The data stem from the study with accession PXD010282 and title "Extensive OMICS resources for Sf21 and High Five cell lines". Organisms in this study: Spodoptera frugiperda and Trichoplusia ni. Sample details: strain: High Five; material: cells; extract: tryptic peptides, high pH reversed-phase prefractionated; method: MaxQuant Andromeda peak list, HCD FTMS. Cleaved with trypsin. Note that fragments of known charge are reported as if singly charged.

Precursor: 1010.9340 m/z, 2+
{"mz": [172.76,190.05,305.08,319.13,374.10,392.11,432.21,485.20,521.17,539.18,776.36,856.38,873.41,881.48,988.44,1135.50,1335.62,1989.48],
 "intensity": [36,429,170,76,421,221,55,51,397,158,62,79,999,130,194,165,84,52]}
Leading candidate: (ac)-M(ox)DSFFSLFDPSEGNQNK, 99%
Mods: acetylation on the N-terminus and oxidation on M1; Molecular formula: C88H125N21O32S; Calculated mass: 2019.8520 Da; Intensity explained: 91%; Taxon: Trichoplusia ni; Neutral mass: 2019.853 Da; Order taken from the database: S6-L7, S11-K17
Peak labels: 776.36 is y7, 873.41 is y8, 988.44 is y9, 1135.50 is y10, 1335.62 is y12, 190.05 is b1, 305.08 is b2, 392.11 is b3, 539.18 is b4, 856.38 is y8-NH3, 374.10 is b3-H2O, 521.17 is b4-H2O, 485.20 is internal PSEGN